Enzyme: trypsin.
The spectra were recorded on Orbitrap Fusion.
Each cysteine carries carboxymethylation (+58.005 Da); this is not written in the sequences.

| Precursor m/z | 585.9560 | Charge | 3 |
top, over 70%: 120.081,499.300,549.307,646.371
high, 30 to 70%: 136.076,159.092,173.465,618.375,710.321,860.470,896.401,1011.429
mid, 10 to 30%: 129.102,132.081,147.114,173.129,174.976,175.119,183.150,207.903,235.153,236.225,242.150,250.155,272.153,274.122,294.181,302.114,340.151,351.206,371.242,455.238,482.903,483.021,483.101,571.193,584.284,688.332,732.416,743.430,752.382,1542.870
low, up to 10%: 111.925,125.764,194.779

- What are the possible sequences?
  #1 RTIQFVDWCPTGFK (near certain, 99%)

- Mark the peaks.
  147.114 → y1
294.181 → y2
351.206 → y3
549.307 → y5
710.321 → y6
896.401 → y7
1011.429 → y8
371.242 → b3
499.300 → b4
250.155 → b4 2+
646.371 → b5
860.470 → b7
129.102 → y1-H2O
618.375 → a5
242.150 → internal IQ
274.122 → internal DW-CO
302.114 → internal DW
120.081 → imm(F)
159.092 → imm(W)

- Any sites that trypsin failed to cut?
  1 left uncut: after R1.

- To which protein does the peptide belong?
  Tubulin alpha-1A chain (TUBA1A, Q71U36), residues 339 to 352; the same sequence is also encoded elsewhere (other genes: 4).